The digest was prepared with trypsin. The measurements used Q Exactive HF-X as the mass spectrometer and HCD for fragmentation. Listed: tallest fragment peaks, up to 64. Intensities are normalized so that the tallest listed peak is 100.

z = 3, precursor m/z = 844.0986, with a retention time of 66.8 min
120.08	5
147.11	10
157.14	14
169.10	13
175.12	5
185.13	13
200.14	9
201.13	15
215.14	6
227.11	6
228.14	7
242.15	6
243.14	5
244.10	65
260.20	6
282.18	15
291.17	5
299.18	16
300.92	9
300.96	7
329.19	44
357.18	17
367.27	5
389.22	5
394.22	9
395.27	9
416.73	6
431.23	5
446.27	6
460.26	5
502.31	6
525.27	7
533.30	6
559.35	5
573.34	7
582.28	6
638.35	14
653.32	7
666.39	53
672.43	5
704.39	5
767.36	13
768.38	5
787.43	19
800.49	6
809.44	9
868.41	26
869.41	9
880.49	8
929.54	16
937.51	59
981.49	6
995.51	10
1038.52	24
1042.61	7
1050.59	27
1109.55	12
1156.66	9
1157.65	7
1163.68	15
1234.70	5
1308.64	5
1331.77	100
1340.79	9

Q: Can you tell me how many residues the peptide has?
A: 23 amino acid residues.

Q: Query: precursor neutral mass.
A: Using (m/z − 1.00728) × 3, the mass is 2529.274 Da.

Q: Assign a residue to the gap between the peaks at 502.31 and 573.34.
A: The two peaks differ by 71.03; this matches alanine (A), residue mass 71.04.

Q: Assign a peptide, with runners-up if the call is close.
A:
1. AGLFLAMQYPSEIAGITNAEFMR, 0.99

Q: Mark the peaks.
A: 175.12 y1; 582.28 y4; 653.32 y5; 767.36 y6; 868.41 y7; 981.49 y8; 1038.52 y9; 1109.55 y10; 768.38 y14 2+; 242.15 b3; 389.22 b4; 502.31 b5; 573.34 b6; 704.39 b7; 995.51 b9; 1308.64 b12; 120.08 Imm-F
Further peaks fit a co-eluting peptide: GADIPALLGAYILEGSK, 2+, precursor 844.48. Ions: 147.11 y1; 244.10 b3; 291.17 y3; 357.18 b4; 525.27 b6; 533.30 y5; 638.35 b7; 809.44 y7; 880.49 y8; 937.51 y9; 1050.59 y10; 1163.68 y11; 1331.77 y13